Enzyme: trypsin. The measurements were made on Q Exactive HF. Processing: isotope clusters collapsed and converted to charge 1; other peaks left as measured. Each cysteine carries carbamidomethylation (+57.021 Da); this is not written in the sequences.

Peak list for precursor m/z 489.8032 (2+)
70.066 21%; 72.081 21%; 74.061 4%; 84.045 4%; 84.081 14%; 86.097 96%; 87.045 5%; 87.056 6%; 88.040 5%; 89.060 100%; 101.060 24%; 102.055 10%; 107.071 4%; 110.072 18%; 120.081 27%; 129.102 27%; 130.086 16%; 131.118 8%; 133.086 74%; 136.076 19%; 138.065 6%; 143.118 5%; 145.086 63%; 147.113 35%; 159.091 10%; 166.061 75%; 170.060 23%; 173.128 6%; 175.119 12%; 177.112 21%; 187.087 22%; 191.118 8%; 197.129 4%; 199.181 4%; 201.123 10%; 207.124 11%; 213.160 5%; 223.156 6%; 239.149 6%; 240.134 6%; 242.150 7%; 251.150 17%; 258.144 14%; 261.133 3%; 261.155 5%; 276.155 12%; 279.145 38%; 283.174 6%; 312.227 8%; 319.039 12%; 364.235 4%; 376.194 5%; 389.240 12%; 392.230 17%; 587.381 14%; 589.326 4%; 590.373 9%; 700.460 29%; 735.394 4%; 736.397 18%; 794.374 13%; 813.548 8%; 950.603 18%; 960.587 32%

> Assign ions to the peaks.
y1+ +K 147.113; y2+ +E 276.155; y3+ +L 389.240; y5+ +VV 587.381; y6+ +L 700.460; y7+ +I 813.548; b1+ +[Formyl]-H 166.061; b2+ +I 279.145; b3+ +L 392.230; b5+ +VV 590.373; y1-H2O+ 129.102; y1-NH3+ 130.086; y2-H2O+ 258.144; b2-H2O+ 261.133; a1+ 138.065; a2+ 251.150; a3+ 364.235; internal LVV 312.227; V immonium 72.081; E-H2O immonium 84.045; K-NH3 immonium 84.081; L/I immonium 86.097; E immonium 102.055; H immonium 110.072

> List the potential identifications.
[Formyl]-HILVVLEK
Confidence in the match: strong
Close rivals: none

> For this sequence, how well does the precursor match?
Taking 489.8028 as the calculated m/z, the error equals +0.9 ppm.

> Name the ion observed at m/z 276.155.
The ion at m/z 276.155 is y2+, corresponding to the last 2 residues (EK), charge 1+.

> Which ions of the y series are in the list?
y1, y2, y3, y5, y6 and y7.

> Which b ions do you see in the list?
b1, b2, b3 and b5.